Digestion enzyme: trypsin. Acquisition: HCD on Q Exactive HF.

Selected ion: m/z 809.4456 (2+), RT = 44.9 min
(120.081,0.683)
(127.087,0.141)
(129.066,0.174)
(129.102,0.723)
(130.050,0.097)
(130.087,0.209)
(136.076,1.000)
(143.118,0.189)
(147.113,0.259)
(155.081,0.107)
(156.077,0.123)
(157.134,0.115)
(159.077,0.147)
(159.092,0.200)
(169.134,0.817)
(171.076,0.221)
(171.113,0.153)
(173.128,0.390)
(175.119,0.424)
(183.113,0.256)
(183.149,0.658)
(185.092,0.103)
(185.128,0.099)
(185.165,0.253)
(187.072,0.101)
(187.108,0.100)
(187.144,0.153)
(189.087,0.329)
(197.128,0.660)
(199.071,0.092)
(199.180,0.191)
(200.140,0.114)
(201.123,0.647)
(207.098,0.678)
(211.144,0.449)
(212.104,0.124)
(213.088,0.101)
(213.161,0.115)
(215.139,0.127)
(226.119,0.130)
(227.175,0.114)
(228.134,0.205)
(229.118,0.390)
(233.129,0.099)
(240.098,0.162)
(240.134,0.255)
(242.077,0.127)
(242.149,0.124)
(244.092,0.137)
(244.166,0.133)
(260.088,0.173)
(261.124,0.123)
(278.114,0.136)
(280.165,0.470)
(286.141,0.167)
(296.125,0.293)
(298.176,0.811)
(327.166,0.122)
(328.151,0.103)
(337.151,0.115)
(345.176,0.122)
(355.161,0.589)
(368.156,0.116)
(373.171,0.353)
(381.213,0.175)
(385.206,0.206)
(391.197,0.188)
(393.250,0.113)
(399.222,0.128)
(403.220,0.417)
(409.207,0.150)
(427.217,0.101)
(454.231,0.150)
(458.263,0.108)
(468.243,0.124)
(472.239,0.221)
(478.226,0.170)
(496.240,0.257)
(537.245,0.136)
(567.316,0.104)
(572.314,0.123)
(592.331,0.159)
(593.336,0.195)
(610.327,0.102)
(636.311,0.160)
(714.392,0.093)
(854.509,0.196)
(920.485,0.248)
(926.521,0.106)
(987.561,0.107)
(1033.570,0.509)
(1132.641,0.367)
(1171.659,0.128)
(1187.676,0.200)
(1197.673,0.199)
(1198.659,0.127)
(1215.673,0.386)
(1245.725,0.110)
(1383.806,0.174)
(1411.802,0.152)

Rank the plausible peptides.
  IDGSLVIRPYTPVTS (near certain)

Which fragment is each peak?
136.076 immonium Y | 298.176 int. TPV | 207.098 y2 | 201.123 a2 | 355.161 b4-H2O | 1033.570 y9 | 280.165 int. TPV-H2O | 403.220 y4 | 229.118 b2 | 1215.673 b11 | 1132.641 y10 | 373.171 b4 | 189.087 y2-H2O | 920.485 y8 | 385.206 y4-H2O | 1187.676 a11 | 1197.673 b11-H2O | 854.509 b8 | 1383.806 a13 | 260.088 int. DGS | 286.141 b3 | 1411.802 b13 | 399.222 int. TPVT | 242.077 int. DGS-H2O | 1198.659 b11-NH3 | 468.243 b5-H2O | 345.176 a4 | 1245.725 y11 | 567.316 b6-H2O